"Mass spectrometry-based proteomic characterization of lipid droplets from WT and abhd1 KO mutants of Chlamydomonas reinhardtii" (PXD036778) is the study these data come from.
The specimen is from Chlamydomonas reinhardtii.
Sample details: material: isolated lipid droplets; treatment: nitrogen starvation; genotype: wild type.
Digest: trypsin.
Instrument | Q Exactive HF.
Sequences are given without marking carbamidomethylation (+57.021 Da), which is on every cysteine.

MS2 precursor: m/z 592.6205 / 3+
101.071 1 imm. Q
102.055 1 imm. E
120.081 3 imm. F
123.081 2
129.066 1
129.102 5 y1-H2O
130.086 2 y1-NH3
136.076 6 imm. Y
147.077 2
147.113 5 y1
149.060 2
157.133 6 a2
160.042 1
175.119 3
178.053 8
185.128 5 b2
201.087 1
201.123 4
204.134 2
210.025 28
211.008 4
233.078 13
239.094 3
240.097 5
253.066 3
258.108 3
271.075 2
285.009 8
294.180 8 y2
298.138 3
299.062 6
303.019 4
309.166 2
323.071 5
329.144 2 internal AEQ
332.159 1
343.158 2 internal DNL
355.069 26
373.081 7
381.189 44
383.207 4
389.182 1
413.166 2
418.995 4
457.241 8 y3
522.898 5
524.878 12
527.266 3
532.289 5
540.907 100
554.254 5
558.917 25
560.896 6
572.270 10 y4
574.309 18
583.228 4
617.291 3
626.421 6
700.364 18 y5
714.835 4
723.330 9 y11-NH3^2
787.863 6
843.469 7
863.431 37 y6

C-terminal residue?
That is lysine (K).

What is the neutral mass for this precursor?
1774.840 Da, calculated as (m/z − 1.00728) × 3.

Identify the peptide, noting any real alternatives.
1. IAEQEDNLYKDYFK, 0.99

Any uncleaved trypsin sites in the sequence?
1 missed, following K10.

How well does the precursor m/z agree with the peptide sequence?
The m/z should be 592.6211 in theory, so the error is -1.0 ppm.